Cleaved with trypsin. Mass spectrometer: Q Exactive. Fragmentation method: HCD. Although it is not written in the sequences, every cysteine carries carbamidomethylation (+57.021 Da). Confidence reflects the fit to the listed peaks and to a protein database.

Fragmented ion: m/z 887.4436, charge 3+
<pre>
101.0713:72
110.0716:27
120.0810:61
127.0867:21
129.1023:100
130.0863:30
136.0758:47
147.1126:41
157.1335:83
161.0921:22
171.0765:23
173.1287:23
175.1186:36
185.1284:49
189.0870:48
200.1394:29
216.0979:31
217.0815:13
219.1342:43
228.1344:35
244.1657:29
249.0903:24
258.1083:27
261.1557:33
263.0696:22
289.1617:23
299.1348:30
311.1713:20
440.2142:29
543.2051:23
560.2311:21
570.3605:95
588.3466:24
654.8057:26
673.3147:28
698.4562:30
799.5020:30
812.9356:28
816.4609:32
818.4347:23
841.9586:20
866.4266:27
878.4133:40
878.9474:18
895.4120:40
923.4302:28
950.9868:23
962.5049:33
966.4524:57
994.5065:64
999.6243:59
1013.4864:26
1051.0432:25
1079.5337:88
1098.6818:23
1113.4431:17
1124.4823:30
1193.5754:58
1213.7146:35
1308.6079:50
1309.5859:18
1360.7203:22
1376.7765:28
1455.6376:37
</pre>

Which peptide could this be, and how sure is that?
TSQENISFETM[+15.9949]YDVLSTKPVLNK (confidence 99%)

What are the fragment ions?
ion	m/z
y1	147.11
y2	261.16
y5	570.36
y6	698.46
y7	799.50
y9	999.62
y10	1098.68
y11	1213.71
y12	1376.78
y14(2+)	812.94
y16(2+)	950.99
y17(2+)	994.51
y18(2+)	1051.04
b2	189.09
b5	560.23
b6	673.31
y1-H2O	129.10
y1-NH3	130.09
y17-CH4SO(2+)	962.50
b2-H2O	171.08
b3-H2O	299.13
b5-NH3	543.21
a2	161.09
imm. Q	101.07
imm. F	120.08
imm. Y	136.08
Another precursor seems to contribute: AISEELDHALNDM[+15.9949]TSI, 2+, precursor 887.91. Ions: b2 185.13, y2 219.13, b8 895.41, b9 966.45, b10 1079.53, b11 1193.58, b12 1308.61, b13 1455.64